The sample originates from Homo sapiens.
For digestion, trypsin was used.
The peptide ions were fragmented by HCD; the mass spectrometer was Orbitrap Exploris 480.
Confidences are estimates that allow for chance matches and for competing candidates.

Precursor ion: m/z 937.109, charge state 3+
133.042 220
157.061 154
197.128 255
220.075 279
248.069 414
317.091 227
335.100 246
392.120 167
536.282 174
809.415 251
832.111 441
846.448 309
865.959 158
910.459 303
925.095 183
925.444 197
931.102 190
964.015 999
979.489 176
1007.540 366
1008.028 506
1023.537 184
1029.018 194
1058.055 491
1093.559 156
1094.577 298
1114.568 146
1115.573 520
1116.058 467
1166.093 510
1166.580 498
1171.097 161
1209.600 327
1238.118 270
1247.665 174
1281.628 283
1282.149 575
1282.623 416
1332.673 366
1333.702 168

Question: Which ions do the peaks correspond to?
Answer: 536.282 -> y4; 809.415 -> y7 +ATT; 910.459 -> y8 +T; 1023.537 -> y9 +L; 1094.577 -> y10 +A; 1332.673 -> y12 +TH; 865.959 -> y16^2; 964.015 -> y18^2 +PV; 1007.540 -> y19^2 +S; 1058.055 -> y20^2 +T; 1115.573 -> y21^2 +D; 1166.093 -> y22^2 +T; 1209.600 -> y23^2 +S; 1238.118 -> y24^2 +G; 1281.628 -> y25^2 +S; 248.069 -> b2 +C[+57.0215]S; 335.100 -> b3 +S; 392.120 -> b4 +G; 317.091 -> b3-H2O; 133.042 -> a1; 220.075 -> a2; 931.102 -> precursor-H2O^3; 197.128 -> int. PV

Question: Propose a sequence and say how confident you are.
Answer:
1. C[+57.0215]SSGSTDTSPVIDAVTHALTATTPYTR: 0.99

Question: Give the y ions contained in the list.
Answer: y4, y7, y8, y9, y10, y12, y16, y18, y19, y20, y21, y22, y23, y24 and y25.

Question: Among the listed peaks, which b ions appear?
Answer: b2, b3 and b4.

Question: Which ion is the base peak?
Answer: m/z 964.015 is identified as y18^2, representing the last 18 residues (PVIDAVTHALTATTPYTR), charge 2+.

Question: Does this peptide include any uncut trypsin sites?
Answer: No, none.